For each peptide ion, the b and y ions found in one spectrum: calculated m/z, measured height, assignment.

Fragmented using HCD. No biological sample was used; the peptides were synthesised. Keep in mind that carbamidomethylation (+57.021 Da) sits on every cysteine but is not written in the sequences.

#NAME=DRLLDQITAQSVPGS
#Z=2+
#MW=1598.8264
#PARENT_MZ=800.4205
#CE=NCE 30
260.124|100 <y3>
359.193|3 <y4>
427.740|1 <b7²⁺>
478.264|4 <b8²⁺>
498.303|3 <b4>
613.330|9 <b5>
621.328|4 <b11²⁺>
741.389|5 <b6>
854.473|9 <b7>
955.521|7 <b8>
1026.558|7 <b9>
1154.616|3 <b10>
1241.648|7 <b11>
1340.717|31 <b12>
//

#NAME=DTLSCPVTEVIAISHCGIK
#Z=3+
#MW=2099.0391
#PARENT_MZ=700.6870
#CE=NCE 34
147.113|100 <y1>
217.082|70 <b2>
260.197|30 <y2>
317.218|14 <y3>
330.166|28 <b3>
417.198|16 <b4>
477.249|26 <y4>
549.310|7 <y10²⁺>
614.308|23 <y5>
664.356|19 <y12²⁺>
701.340|77 <y6>
713.890|8 <y13²⁺>
762.416|68 <y14²⁺>
814.424|43 <y7>
842.431|24 <y15²⁺>
885.461|78 <y8>
885.948|18 <y16²⁺>
998.545|58 <y9>
1097.614|28 <y10>
1226.656|18 <y11>
1327.704|27 <y12>
//

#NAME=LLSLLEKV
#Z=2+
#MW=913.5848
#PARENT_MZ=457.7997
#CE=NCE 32
118.086|19 <y1>
227.175|77 <b2>
246.181|57 <y2>
314.207|32 <b3>
375.224|30 <y3>
488.308|30 <y4>
601.392|20 <y5>
688.424|100 <y6>
801.508|31 <y7>
//

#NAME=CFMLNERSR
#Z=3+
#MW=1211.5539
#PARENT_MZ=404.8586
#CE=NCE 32
175.119|15 <y1>
209.630|8 <y3²⁺>
262.151|6 <y2>
274.151|4 <y4²⁺>
308.106|4 <b2>
331.172|12 <y5²⁺>
387.714|44 <y6²⁺>
418.252|2 <y3>
453.235|100 <y7²⁺>
526.769|44 <y8²⁺>
547.295|2 <y4>
661.338|4 <y5>
774.422|3 <y6>
//

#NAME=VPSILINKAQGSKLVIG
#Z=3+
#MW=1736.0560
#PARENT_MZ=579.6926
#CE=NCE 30
189.123|66 <y2>
197.128|55 <b2>
284.160|21 <b3>
397.245|16 <b4>
468.797|5 <b9²⁺>
500.811|11 <y10²⁺>
510.329|18 <b5>
557.833|29 <y11²⁺>
614.375|74 <y12²⁺>
668.901|11 <b13²⁺>
670.917|100 <y13²⁺>
673.424|24 <y7>
725.443|55 <b14²⁺>
727.459|45 <y14²⁺>
737.456|11 <b7>
770.975|95 <y15²⁺>
774.977|16 <b15²⁺>
801.483|8 <y8>
819.501|34 <y16²⁺>
872.520|18 <y9>
1114.658|11 <y11>
1227.742|5 <y12>
//

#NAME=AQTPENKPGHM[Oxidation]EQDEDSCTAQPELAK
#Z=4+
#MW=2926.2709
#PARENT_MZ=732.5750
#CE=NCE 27
147.113|7 <y1>
200.103|42 <b2>
218.150|10 <y2>
279.168|12 <y5²⁺>
301.151|29 <b3>
331.234|7 <y3>
343.198|3 <y6²⁺>
378.716|3 <y7²⁺>
429.240|6 <y8²⁺>
460.277|2 <y4>
509.255|9 <y9²⁺>
527.246|1 <b5>
552.771|2 <y10²⁺>
557.329|100 <y5>
608.588|5 <b16³⁺>
637.599|15 <b17³⁺>
685.388|33 <y6>
732.830|18 <b13²⁺>
756.425|46 <y7>
790.344|6 <b14²⁺>
854.865|10 <b15²⁺>
857.473|39 <y8>
876.383|5 <y23³⁺>
904.050|3 <b24³⁺>
910.066|3 <y24³⁺>
912.379|30 <b16²⁺>
955.895|29 <b17²⁺>
1017.503|10 <y9>
1035.910|13 <b18²⁺>
1086.434|8 <b19²⁺>
1104.535|2 <y10>
1121.952|6 <b20²⁺>
1185.982|7 <b21²⁺>
1299.029|1 <b23²⁺>
//

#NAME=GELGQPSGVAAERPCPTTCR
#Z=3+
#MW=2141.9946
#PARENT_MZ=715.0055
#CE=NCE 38
175.119|11 <y1>
187.071|16 <b2>
300.155|7 <b3>
335.150|2 <y2>
357.177|4 <b4>
436.197|2 <y3>
524.245|9 <y8²⁺>
624.285|4 <y10²⁺>
634.298|4 <y5>
659.803|10 <y11²⁺>
709.337|3 <y12²⁺>
737.848|6 <y13²⁺>
781.364|12 <y14²⁺>
829.891|100 <y15²⁺>
891.381|16 <y7>
922.431|17 <y17²⁺>
978.973|2 <y18²⁺>
//

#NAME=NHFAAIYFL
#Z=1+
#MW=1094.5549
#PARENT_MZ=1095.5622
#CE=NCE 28
252.109|40 <b2>
279.170|2 <y2>
399.178|41 <b3>
470.215|39 <b4>
541.252|100 <b5>
654.336|78 <b6>
817.399|42 <b7>
964.468|20 <b8>
981.519|3 <y8>
//

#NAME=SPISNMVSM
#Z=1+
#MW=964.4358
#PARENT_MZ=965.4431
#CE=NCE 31
185.092|23 <b2>
237.090|8 <y2>
298.176|62 <b3>
336.159|4 <y3>
385.208|29 <b4>
499.251|51 <b5>
581.242|4 <y5>
630.292|100 <b6>
729.360|27 <b7>
781.358|4 <y7>
816.392|7 <b8>
//